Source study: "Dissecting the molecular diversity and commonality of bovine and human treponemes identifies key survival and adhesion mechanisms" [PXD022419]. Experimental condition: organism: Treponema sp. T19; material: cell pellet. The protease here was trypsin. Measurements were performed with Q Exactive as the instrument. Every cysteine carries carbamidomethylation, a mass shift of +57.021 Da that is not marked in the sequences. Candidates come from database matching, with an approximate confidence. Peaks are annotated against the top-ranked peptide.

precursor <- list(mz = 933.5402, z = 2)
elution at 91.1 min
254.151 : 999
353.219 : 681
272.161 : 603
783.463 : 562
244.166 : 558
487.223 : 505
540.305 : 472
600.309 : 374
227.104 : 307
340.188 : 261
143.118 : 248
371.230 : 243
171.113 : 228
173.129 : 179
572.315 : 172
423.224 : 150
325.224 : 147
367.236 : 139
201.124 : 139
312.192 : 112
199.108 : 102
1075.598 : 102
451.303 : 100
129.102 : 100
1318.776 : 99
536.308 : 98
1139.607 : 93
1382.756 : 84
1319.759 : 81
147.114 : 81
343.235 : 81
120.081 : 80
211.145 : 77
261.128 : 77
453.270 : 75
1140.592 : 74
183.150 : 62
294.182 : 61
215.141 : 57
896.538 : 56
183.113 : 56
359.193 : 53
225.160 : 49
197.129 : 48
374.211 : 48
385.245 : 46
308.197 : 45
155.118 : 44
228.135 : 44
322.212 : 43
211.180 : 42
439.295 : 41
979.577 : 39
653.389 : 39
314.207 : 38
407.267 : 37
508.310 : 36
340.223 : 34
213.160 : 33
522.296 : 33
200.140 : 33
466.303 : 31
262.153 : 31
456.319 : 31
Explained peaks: 147.114 y(1), 244.166 y(2), 359.193 y(3), 783.463 y(7), 522.296 y(9)²⁺, 1382.756 y(12), 171.113 b(2), 272.161 b(3), 371.230 b(4), 129.102 y(1)-H2O, 254.151 b(3)-H2O, 353.219 b(4)-H2O, 466.303 b(5)-H2O, 143.118 a(2), 343.235 a(4), 173.129 int(TV-CO), 183.113 int(TV-H2O), 183.150 int(LP-CO), 197.129 int(IT-H2O), 199.108 int(PE-CO), 201.124 int(TV), 211.145 int(LP), 213.160 int(VL), 215.141 int(IT), 227.104 int(PE), 261.128 int(IM[Oxidation]), 294.182 int(PLT-H2O), 312.192 int(PLT), 314.207 int(ITV), 340.188 int(LPE), 374.211 int(IM[Oxidation]I), 453.270 int(LPEI), 487.223 int(PEIM[Oxidation]), 540.305 int(PLTID), 600.309 int(PEIM[Oxidation]I)
Plausible peptides:
1) GITVLPEIM[Oxidation]IPLTIDPK	0.99
PTMs: oxidation on M9 | Theoretical neutral mass: 1865.0584 Da | Share of listed intensity explained: 79% | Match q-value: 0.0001